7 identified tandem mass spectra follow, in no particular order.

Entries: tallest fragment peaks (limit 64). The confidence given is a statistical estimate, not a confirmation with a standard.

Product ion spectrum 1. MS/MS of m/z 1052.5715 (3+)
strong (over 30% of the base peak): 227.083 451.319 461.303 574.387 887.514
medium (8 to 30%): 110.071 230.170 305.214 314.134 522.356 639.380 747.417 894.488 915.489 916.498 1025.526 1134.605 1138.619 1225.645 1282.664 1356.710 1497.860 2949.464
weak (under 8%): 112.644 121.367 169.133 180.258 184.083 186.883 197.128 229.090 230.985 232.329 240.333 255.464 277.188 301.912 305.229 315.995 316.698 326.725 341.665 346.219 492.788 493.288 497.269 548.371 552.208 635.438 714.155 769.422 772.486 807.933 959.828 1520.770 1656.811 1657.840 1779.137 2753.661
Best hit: [TMTpro]-DLVDFMISGPVMVQALEGENAIAK[TMTpro], 90%
Marked peaks:
  305.214 tag ion
  451.319 y1
  522.356 y2
  635.438 y3
  747.417 b4
  894.488 b5
  1025.526 b6
  1138.619 b7
  1225.645 b8
  1282.664 b9

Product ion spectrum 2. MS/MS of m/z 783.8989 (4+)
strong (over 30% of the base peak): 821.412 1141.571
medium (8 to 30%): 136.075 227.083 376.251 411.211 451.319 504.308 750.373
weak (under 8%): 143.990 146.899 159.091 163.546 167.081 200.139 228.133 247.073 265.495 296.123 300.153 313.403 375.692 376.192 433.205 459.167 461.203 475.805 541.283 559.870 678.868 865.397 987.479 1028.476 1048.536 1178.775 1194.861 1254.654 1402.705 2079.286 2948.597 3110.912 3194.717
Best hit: [TMTpro]-AQMDALNIADAPSEFIPFVQEAAHSR, 90%
Marked peaks:
  200.139 int(LN-CO)
  228.133 int(LN)
  247.073 int(MD)
  300.153 int(DAL)
  376.251 b1
  461.203 int(PSEF)
  504.308 b2
  541.283 y5
  750.373 b4
  821.412 b5
  1048.536 b7
  1141.571 y10
  1254.654 y11

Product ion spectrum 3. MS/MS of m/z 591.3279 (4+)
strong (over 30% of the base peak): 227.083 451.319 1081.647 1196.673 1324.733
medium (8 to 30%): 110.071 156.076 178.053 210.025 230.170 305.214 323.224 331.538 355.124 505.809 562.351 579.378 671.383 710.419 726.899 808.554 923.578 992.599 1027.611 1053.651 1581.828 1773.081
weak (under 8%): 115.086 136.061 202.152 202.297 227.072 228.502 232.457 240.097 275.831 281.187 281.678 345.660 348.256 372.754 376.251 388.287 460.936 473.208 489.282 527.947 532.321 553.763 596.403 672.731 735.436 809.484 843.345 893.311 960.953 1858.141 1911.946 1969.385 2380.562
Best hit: [TMTpro]-AK[TMTpro]DSADQQEAMQK[TMTpro], 99%
Marked peaks:
  281.678 y2-NH3++
  305.214 tag ion
  348.256 a1
  376.251 b1
  451.319 y1
  505.809 b4++
  532.321 b5-H2O++
  562.351 y2-NH3
  579.378 y2
  710.419 y3
  726.899 b8++
  808.554 b2
  923.578 b3
  992.599 b4-H2O
  1053.651 a5
  1081.647 b5
  1196.673 b6
  1324.733 b7
  1581.828 b9

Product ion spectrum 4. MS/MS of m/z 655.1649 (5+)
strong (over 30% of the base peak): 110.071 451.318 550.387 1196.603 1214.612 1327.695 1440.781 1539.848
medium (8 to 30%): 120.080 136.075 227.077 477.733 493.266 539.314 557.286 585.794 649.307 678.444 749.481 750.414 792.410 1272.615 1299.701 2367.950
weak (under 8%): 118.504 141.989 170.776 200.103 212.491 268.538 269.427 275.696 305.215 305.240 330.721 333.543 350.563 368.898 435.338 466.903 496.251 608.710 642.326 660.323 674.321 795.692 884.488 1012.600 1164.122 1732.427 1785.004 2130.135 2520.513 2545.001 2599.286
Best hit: [TMTpro]-AMATAPHETLLVIDGNTGQNALAQVK[TMTpro], 90%
Marked peaks:
  110.071 imm H
  200.103 int(AQ)
  275.696 y2++
  305.215 tag ion
  451.318 y1
  550.387 y2
  557.286 b8++
  678.444 y3
  749.481 y4
  750.414 b5
  884.488 b14++
  1196.603 b9-H2O
  1214.612 b9
  1299.701 a10
  1327.695 b10
  1440.781 b11
  1539.848 b12

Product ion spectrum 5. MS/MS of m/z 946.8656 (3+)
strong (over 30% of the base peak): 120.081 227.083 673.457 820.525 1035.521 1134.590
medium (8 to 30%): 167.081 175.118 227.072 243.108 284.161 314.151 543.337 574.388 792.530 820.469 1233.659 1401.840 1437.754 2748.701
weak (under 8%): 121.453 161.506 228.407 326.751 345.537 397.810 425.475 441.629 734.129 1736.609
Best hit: [TMTpro]-GVLVFPSVLNAGFVVGGQYGEGVLR, 90%
Marked peaks:
  120.081 imm F
  175.118 y1
  243.108 int(NAG)
  284.161 int(PSV)
  574.388 b3
  673.457 b4
  792.530 a5
  820.525 b5
  1035.521 y10
  1134.590 y11
  1233.659 y12
  1401.840 b11
  1437.754 y14

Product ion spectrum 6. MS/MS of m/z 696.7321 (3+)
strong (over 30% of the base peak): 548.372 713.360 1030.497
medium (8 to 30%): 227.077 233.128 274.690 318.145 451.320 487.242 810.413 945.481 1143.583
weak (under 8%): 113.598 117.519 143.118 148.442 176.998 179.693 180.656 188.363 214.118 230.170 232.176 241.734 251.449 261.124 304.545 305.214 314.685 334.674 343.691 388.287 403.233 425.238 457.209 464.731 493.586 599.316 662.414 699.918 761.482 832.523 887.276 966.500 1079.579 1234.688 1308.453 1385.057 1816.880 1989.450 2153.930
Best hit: [TMTpro]-M[Oxidation]FNPYGIIAVNPK[TMTpro], 99%
Marked peaks:
  214.118 int(VN)
  233.128 int(PY-CO)
  261.124 int(PY)
  274.690 y2++
  305.214 tag ion
  318.145 int(PYG)
  451.320 y1
  548.372 y2
  599.316 b2
  662.414 y3
  713.360 b3
  761.482 y4
  810.413 b4
  832.523 y5
  966.500 b6-CH4SO
  1030.497 b6
  1079.579 b7-CH4SO
  1143.583 b7

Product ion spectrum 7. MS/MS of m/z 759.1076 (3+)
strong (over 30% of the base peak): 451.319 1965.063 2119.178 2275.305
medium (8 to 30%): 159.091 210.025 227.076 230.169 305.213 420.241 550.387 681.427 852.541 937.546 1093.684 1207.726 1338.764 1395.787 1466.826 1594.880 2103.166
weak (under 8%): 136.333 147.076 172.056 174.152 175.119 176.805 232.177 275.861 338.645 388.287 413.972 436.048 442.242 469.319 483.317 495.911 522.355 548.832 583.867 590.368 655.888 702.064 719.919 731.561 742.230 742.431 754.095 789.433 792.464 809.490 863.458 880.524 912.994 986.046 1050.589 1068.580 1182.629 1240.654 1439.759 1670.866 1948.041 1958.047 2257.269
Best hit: [TMTpro]-DK[TMTpro]LQNMGAQMVK[TMTpro], 99%
Marked peaks:
  305.213 tag ion
  420.241 b1
  451.319 y1
  483.317 b3++
  550.387 y2
  681.427 y3
  789.433 b9-NH3++
  792.464 y4-NH3
  809.490 y4
  852.541 b2
  863.458 b10++
  880.524 y5
  912.994 b11++
  937.546 y6
  1068.580 y7
  1093.684 b4
  1182.629 y8
  1207.726 b5
  1338.764 b6
  1395.787 b7
  1466.826 b8
  1594.880 b9
  2275.305 prec

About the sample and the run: Proteolytic enzyme: trypsin. Instrument | Orbitrap Exploris 480. Multiply charged fragments may be listed at their singly charged m/z, since the data were charge-deconvoluted.